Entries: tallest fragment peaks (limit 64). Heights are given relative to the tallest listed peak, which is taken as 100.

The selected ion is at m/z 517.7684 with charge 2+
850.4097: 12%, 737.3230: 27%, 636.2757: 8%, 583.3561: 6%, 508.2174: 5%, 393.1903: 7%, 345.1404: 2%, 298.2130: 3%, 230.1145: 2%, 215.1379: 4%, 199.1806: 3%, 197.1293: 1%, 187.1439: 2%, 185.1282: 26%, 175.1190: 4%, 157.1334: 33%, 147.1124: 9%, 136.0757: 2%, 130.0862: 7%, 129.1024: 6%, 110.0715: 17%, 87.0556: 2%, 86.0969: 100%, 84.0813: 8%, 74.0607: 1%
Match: ALITQDMSR
Posterior probability: 0.99
PTMs: none | Precursor mass error: -0.4 ppm | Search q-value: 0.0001 | Protein's organism: Escherichia coli | Precursor neutral mass: 1033.522 Da
Assignments:
m/z 86.10: imm. L/I
m/z 157.13: a2+
m/z 737.32: y6+
m/z 185.13: b2+
m/z 850.41: y7+
m/z 636.28: y5+
m/z 393.19: y3+
m/z 508.22: y4+
m/z 215.14: internal IT
m/z 175.12: y1+
m/z 298.21: b3+
m/z 187.14: internal IT-CO
m/z 230.11: internal TQ
m/z 345.14: internal TQD
m/z 74.06: imm. T
m/z 197.13: internal IT-H2O

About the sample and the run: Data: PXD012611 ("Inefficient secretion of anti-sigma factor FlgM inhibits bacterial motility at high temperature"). Biological source: Escherichia coli. Digestion enzyme: trypsin. The experiment used Q Exactive as its mass spectrometer.